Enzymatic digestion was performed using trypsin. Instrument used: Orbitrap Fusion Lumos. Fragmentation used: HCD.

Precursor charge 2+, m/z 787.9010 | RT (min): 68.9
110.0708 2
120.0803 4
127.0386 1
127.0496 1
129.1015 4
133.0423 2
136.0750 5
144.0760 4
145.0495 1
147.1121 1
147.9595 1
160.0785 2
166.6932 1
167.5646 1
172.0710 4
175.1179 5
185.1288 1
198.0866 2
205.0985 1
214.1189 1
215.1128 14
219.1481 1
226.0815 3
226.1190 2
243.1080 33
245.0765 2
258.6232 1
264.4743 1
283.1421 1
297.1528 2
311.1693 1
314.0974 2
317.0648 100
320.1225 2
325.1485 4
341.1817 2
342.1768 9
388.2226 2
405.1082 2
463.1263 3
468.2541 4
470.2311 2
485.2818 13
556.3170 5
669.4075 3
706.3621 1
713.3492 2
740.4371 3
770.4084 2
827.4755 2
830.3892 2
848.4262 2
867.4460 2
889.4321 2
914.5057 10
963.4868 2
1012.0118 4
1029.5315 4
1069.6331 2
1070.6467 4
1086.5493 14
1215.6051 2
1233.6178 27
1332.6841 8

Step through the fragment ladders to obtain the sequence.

The precursor is at m/z 787.9010, its charge is 2+, and its neutral mass is 1573.787 Da.

With water plus a proton (19.018) as the starting point, the y ladder from the C-terminus reads:
y1 175.1179: +156.1001 = R
y? 388.2226: +213.1047 = a gap that could be G + R, or N + V
y? 485.2818: +97.0592 = P
y? 556.3170: +71.0352 = A
y? 669.4075: +113.0905 = L/I
y? 740.4371: +71.0296 = A
y? 827.4755: +87.0384 = S
y? 914.5057: +87.0302 = S
y? 1029.5315: +115.0258 = D
y? 1086.5493: +57.0178 = G
y? 1233.6178: +147.0685 = F
y? 1332.6841: +99.0663 = V
From the last y ion to the whole peptide (MH+): 242.11 = a gap that could be E + L/I, or N + Q

In the b series, reading runs from the N-terminus and begins at a proton (1.007):
b1 172.0710: +171.0637 = N with the terminal +57.02
b2 243.1080: +71.0370 = A
b3 342.1768: +99.0688 = V

So far the sequence reads [Carbamidomethyl]-NAVFGDSSALAP{213.1047}R, with masses in place of the unread parts. L = Leu or Ile.

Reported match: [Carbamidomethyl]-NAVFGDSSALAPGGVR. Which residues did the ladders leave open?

213.1047 = GGV (calculated 213.111)
Calculated mass 1573.785 Da; observed 1573.787 Da.

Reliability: fairly confident, 85%
Ion assignments:
120.0803,immonium F
144.0760,a1
172.0710,b1
175.1179,y1
185.1288,int AL
205.0985,int FG
214.1189,int GGV
215.1128,a2
226.0815,b2-NH3
226.1190,int APG
243.1080,b2
311.1693,int PGGV
320.1225,int FGD
325.1485,b3-NH3
342.1768,b3
388.2226,y4
468.2541,y5-NH3
485.2818,y5
556.3170,y6
669.4075,y7
740.4371,y8
827.4755,y9
914.5057,y10
1029.5315,y11
1086.5493,y12
1215.6051,y13-H2O
1233.6178,y13
1332.6841,y14